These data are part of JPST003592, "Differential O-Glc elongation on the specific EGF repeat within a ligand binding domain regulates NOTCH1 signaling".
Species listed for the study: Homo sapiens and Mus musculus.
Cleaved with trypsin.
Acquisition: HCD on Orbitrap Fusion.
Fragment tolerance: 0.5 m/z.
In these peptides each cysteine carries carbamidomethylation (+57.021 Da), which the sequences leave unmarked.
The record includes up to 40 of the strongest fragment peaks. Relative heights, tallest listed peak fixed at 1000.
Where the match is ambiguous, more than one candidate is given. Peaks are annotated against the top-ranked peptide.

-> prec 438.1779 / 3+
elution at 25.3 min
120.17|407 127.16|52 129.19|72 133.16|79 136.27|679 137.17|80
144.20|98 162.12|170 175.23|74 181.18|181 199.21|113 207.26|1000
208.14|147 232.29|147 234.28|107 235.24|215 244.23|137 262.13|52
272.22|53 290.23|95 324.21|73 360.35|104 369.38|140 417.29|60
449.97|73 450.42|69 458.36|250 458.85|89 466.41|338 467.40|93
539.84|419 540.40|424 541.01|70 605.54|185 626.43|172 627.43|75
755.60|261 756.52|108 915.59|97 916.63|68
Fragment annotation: 175.23 [y1 +R], 232.29 [y2 +G], 369.38 [y3 +H], 466.41 [y4 +P], 626.43 [y5 +C], 755.60 [y6 +E], 915.59 [y7 +C], 458.36 [y7(2+)], 539.84 [y8(2+) +Y], 360.35 [y8(3+)], 235.24 [b2 +SF], 207.26 [a2], 120.17 [Imm-F], 136.27 [Imm-Y], 467.40 [y4+i], 627.43 [y5+i], 756.52 [y6+i], 916.63 [y7+i]
Proposed peptide: SFYCECPHGR
How sure: 99%
Modified residues: only the fixed ones
Formula: C55H77N17O17S2
Monoisotopic mass: 1311.5125 Da
Share of listed intensity explained: 65%
Bonds covered: 8 of 9
Stretches of unproven order: S1-F2